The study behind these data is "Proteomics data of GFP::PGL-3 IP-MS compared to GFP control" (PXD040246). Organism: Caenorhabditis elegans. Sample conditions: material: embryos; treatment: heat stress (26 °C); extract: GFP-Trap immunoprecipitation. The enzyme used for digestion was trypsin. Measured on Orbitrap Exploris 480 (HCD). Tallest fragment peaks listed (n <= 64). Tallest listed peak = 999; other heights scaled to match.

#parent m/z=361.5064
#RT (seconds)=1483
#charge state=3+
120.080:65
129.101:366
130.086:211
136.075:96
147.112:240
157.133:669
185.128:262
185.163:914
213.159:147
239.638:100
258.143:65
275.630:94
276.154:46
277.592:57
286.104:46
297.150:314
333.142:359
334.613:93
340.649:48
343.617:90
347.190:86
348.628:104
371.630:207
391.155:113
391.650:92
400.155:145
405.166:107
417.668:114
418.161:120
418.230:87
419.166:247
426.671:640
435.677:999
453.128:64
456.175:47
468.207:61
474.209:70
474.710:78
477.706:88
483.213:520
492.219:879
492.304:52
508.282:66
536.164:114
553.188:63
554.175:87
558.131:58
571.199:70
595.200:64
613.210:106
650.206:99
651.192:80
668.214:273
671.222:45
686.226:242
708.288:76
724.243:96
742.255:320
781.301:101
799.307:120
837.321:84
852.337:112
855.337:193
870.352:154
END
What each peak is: 129.10: y1-H2O | 130.09: y1-NH3 | 147.11: y1 | 157.13: internal IA-CO | 185.13: internal IA | 185.16: a2 | 213.16: b2 | 258.14: y2-H2O | 276.15: y2 | 277.59: y5-NH3++ | 286.10: y5++ | 334.61: y6-H2O++ | 343.62: y6++ | 347.19: y3 | 391.16: y7-H2O++ | 391.65: y7-NH3++ | 400.16: y7++ | 418.23: y4 | 426.67: y8-H2O++ | 435.68: y8++ | 453.13: internal AIDD(ca) | 483.21: y9-H2O++ | 492.22: y9++ | 553.19: y5-H2O | 554.18: y5-NH3 | 571.20: y5 | 668.21: y6-H2O | 686.23: y6 | 781.30: y7-H2O | 799.31: y7 | 852.34: y8-H2O | 870.35: y8
Likeliest peptide: VIAIDDAAEK, carrying a calcium ion in place of two protons (+37.947 Da) at an undetermined site
ID confidence: 0.90
Lower-ranked matches: none close
Measured neutral mass: 1081.497 Da